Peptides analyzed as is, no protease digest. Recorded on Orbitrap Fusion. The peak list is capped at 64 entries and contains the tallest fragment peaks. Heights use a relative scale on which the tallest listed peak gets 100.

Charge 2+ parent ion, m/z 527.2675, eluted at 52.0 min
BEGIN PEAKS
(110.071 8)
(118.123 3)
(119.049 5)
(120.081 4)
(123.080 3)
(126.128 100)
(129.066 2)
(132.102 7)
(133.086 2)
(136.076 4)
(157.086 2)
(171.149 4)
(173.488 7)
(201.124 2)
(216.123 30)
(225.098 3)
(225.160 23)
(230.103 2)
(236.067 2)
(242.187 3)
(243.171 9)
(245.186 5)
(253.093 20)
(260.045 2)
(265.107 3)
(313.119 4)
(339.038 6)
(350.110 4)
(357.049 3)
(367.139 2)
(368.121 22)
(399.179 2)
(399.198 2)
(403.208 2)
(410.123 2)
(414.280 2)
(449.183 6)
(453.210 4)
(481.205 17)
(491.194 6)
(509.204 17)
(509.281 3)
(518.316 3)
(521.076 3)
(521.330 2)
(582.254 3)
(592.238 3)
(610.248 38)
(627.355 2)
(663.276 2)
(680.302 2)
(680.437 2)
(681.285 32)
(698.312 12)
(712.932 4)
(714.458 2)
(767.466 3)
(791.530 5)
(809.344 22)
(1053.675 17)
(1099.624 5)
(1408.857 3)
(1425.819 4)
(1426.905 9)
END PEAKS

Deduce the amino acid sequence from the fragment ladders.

The precursor has m/z 527.2675 and charge 2+, which gives a neutral mass of 1052.520 Da.

Reading the b ions from the N-terminus, with a proton (1.007) as the start:
b2 253.093: +252.086 = a gap consistent with D + H
b3 368.121: +115.028 = D
b4 481.205: +113.084 = L/I
b5 610.248: +129.043 = E
b6 681.285: +71.037 = A
b7 809.344: +128.059 = Q
Interval from the last b ion to the full peptide (MH+ less H2O): 226.17 = a mass that would fit L/I + L/I

These singly charged ions give only part of the sequence: <252.086>DLEAQ<226.17>. Leu and Ile weigh the same, so both are written L.

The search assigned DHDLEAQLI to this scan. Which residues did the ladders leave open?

The gap of 252.086 is DH, calculated 252.086.
The gap of 226.17 is LI, calculated 226.168.
Peptide mass: 1052.514 Da (calculated).

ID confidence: 99%
Explained peaks: 610.25 b5, 681.29 b6, 809.34 b7, 368.12 b3, 253.09 b2, 481.21 b4, 110.07 imm. H, 132.10 y1, 245.19 y2, 453.21 a4, 350.11 b3-18, 592.24 b5-18, 582.25 a5, 225.10 a2, 663.28 b6-18